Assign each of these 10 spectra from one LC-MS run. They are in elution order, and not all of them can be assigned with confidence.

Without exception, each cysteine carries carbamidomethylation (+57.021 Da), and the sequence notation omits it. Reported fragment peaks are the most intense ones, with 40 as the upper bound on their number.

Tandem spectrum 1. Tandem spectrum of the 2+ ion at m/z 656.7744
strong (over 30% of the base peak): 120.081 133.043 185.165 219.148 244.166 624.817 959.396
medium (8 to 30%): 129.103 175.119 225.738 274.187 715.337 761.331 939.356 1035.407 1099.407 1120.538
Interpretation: unidentified

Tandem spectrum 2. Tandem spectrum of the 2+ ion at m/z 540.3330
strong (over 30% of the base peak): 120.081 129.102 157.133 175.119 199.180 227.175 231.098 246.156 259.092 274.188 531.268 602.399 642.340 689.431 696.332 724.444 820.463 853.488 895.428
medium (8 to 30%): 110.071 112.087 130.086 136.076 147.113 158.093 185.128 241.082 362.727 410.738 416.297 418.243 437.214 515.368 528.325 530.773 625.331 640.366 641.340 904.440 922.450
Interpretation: ILEPVQRPK, probability 75%; or another sequence or form, probability 25%
Peak identities: R-NH3 immonium at 112.087, y1-H2O at 129.102, y1-NH3 at 130.086, y1 at 147.113, a2 at 199.180, b2 at 227.175, y6++ at 362.727, y7-H2O++ at 418.243, y4 at 528.325, y6 at 724.444, y7 at 853.488

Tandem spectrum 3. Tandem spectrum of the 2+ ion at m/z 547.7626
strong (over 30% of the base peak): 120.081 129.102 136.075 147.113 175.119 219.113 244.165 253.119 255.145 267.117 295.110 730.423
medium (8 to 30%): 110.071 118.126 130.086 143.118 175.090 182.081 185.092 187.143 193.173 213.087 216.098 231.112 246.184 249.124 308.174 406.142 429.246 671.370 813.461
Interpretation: unassigned

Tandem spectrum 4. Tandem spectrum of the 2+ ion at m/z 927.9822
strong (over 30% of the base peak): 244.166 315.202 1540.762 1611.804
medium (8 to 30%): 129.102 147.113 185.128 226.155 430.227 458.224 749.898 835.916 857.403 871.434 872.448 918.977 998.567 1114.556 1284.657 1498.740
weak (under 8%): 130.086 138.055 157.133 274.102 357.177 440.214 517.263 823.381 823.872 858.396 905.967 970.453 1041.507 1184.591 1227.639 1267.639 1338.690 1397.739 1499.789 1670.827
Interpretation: unidentified

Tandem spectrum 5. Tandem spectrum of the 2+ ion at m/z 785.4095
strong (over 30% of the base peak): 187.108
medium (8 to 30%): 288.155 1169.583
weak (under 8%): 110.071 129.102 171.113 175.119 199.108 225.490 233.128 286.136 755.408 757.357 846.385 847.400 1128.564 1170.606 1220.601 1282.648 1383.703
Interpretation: unidentified

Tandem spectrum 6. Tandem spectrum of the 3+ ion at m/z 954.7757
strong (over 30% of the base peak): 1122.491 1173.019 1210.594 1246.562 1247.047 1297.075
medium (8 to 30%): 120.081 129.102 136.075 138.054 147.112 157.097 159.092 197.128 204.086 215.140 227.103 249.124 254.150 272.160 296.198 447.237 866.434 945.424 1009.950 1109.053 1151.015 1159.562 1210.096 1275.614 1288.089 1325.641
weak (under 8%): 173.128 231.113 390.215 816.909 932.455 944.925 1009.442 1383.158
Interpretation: unknown

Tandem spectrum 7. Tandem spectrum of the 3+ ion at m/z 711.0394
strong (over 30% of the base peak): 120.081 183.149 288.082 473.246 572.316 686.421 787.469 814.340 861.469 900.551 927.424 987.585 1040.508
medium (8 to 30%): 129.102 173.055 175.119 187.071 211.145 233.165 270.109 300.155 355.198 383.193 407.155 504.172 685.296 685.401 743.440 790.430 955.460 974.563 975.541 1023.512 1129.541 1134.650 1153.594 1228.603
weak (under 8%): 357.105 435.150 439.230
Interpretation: EGYRLRPTDLLGVYTYSK, probability 30%; or another sequence or form, probability 70%
Peak identities: y1-H2O at 129.102, b2 at 187.071

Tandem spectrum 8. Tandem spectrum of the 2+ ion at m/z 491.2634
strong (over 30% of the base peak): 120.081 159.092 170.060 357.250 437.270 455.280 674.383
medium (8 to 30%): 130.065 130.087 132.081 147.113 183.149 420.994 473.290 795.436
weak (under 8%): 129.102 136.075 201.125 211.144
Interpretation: WSGFFPLK, probability 75%; or another sequence or form, probability 25%
Peak identities: F immonium at 120.081, y1-H2O at 129.102, y1-NH3 at 130.087, y1 at 147.113, W immonium at 159.092, internal-PL-CO at 183.149, internal-PL at 211.144, y3 at 357.250, y7 at 795.436

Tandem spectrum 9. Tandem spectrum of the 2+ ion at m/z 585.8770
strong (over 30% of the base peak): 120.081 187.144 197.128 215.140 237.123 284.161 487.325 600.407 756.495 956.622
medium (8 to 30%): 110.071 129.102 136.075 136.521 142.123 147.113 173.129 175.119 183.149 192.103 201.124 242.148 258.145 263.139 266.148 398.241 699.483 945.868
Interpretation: no confident match

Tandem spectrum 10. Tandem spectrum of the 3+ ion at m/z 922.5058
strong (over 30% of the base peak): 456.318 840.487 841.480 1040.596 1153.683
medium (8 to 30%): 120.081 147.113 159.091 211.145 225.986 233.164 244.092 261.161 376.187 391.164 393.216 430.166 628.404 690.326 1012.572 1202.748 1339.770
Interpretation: none found

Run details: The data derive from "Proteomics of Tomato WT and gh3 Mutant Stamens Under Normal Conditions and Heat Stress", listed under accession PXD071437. Biological source: Solanum lycopersicum. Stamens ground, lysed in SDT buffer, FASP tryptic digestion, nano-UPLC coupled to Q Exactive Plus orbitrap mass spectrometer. Experimental condition: strain: Micro-Tom; material: stamens from 10 mm floral buds. Digested with trypsin.